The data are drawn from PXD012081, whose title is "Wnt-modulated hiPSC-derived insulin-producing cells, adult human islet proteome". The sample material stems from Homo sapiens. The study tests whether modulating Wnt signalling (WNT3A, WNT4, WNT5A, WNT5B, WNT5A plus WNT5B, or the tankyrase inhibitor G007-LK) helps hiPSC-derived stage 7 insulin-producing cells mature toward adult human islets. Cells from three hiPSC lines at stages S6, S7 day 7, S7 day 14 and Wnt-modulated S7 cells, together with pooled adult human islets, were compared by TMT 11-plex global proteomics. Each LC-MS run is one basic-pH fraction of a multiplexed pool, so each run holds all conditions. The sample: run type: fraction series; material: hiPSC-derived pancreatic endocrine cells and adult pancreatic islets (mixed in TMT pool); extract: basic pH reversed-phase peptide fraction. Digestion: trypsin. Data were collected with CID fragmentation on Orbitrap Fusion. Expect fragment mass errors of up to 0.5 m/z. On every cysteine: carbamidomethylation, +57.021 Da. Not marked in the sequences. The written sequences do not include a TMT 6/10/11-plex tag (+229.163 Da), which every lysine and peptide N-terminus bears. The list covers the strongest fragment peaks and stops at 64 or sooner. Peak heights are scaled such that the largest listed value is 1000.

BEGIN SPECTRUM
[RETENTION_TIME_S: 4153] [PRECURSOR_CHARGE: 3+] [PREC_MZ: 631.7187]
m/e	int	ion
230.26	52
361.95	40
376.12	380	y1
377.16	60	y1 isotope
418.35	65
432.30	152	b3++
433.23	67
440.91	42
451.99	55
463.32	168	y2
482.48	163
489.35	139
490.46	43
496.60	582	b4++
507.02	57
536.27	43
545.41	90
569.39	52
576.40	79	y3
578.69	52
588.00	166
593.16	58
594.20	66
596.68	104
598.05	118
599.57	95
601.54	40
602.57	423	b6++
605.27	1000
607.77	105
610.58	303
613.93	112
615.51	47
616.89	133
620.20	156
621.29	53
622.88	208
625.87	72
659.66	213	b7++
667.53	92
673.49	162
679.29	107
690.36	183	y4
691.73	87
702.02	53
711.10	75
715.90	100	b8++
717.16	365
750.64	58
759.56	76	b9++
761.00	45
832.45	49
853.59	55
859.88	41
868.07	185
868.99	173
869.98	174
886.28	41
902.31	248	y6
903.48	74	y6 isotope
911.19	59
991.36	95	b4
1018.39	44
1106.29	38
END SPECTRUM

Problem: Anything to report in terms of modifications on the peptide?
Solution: No, there is none to report.

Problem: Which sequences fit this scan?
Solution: KYLQPDNLSK - 99%

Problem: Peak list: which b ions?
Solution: b3, b4, b6, b7, b8 and b9.